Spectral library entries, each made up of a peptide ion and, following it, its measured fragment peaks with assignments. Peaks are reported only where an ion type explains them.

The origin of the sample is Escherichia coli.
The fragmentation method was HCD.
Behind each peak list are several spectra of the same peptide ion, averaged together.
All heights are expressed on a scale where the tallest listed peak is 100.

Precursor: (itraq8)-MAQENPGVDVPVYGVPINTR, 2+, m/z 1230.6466
	157.098 3.0 <internal GV>
	175.120 19.6 <y(1)>
	276.169 4.3 <y(2)>
	305.210 21.8 <tag ion>
	325.188 4.7 <internal PIN>
	369.178 12.2 <internal PGVD>
	373.185 6.2 <y(3)-NH3>
	390.209 7.7 <y(3)>
	408.257 18.6 <a(1)>
	417.216 3.4 <internal PVYG>
	436.252 100.0 <b(1)>
	479.297 11.7 <a(2)>
	507.290 46.0 <b(2)>
	516.284 4.5 <internal PVYGV>
	583.324 18.5 <y(5)-NH3>
	600.349 60.8 <y(5)>
	607.349 4.6 <a(3)>
	635.350 34.9 <b(3)>
	699.417 4.5 <y(6)>
	736.393 5.7 <a(4)>
	756.438 17.7 <y(7)>
	764.392 34.3 <b(4)>
	850.438 9.0 <a(5)>
	878.437 73.8 <b(5)>
	919.496 14.5 <y(8)>
	1032.510 5.3 <b(7)>
	1115.625 55.6 <y(10)>
	1131.574 9.9 <b(8)>
	1214.695 59.8 <y(11)>
	1222.134 8.6 <p-NH3 2+>
	1246.608 30.0 <b(9)>
	1329.693 15.1 <y(12)>
	1345.665 14.0 <b(10)>
	1485.789 4.4 <y(14)>
	1582.864 58.0 <y(15)>
	1696.877 9.5 <y(16)>
	1697.890 18.9 <y(16) iso1>
	1825.916 8.8 <y(17)>
	2025.006 10.9 <y(19)>
	2026.026 19.0 <y(19) iso1>
Assignment confidence: 99%

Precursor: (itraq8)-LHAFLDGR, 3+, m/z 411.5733
	110.073 100.0 <imm(H)>
	158.094 7.2 <y(1)-NH3>
	175.120 6.9 <y(1)>
	209.105 3.8 <internal HA>
	215.117 3.9 <y(2)-NH3>
	232.142 30.5 <y(2)>
	278.182 10.9 <b(2) 2+>
	305.211 7.8 <tag ion>
	313.703 2.9 <b(3) 2+>
	330.144 1.7 <y(3)-NH3>
	347.171 2.9 <y(3)>
	390.301 4.6 <a(1)>
	418.297 28.2 <b(1)>
	460.256 3.7 <y(4)>
	607.327 8.6 <y(5)>
	678.367 9.5 <y(6)>
Assignment confidence: 99%

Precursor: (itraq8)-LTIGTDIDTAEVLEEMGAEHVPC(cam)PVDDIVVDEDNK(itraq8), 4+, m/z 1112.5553
	110.072 54.2 <imm(H)>
	169.135 36.9 <internal VP-CO>
	197.130 22.3 <internal VP>
	201.089 28.8 <internal AE>
	201.125 16.7 <internal DI-CO>
	213.162 16.4 <internal VL>
	229.120 18.6 <internal DI>
	243.136 22.9 <internal LE>
	258.092 39.2 <internal PC(cam)>
	302.137 16.8 <internal TAE>
	305.212 45.1 <tag ion>
	312.158 26.6 <internal PVD>
	344.148 17.0 <internal DID>
	418.298 84.8 <b(1)>
	427.186 81.9 <internal PVDD>
	451.319 71.5 <y(1)>
	512.274 16.3 <y(6) 2+>
	519.346 36.1 <b(2)>
	565.363 69.0 <y(2)>
	632.431 49.6 <b(3)>
	680.391 46.7 <y(3)>
	684.271 38.4 <internal PC(cam)PVDD>
	809.435 42.8 <y(4)>
	905.532 54.6 <b(6)>
	906.547 21.2 <b(6) iso1>
	924.462 100.0 <y(5)>
	1018.621 29.4 <b(7)>
	1023.532 91.7 <y(6)>
	1122.605 49.8 <y(7)>
	1133.645 40.5 <b(8)>
	1215.620 27.6 <b(20) 2+>
	1234.687 18.0 <b(9)>
	1235.696 19.1 <y(8)>
	1265.159 31.9 <b(21) 2+>
	1393.693 19.9 <b(23) 2+>
	1434.777 44.3 <b(11)>
	1533.839 23.8 <b(12)>
Assignment confidence: 99%

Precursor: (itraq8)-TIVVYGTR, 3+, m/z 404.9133
	136.077 99.8 <imm(Y)>
	158.094 39.2 <y(1)-NH3>
	175.120 69.7 <y(1)>
	259.142 16.5 <y(2)-NH3>
	305.211 65.3 <tag ion>
	316.164 23.0 <y(3)-NH3>
	333.191 53.7 <y(3)>
	479.228 17.2 <y(4)-NH3>
	491.352 20.4 <a(2)>
	496.255 100.0 <y(4)>
	501.334 29.6 <b(2)-H2O>
	519.346 71.2 <b(2)>
	595.324 68.6 <y(5)>
	618.416 28.1 <b(3)>
	694.393 22.2 <y(6)>
Assignment confidence: 99%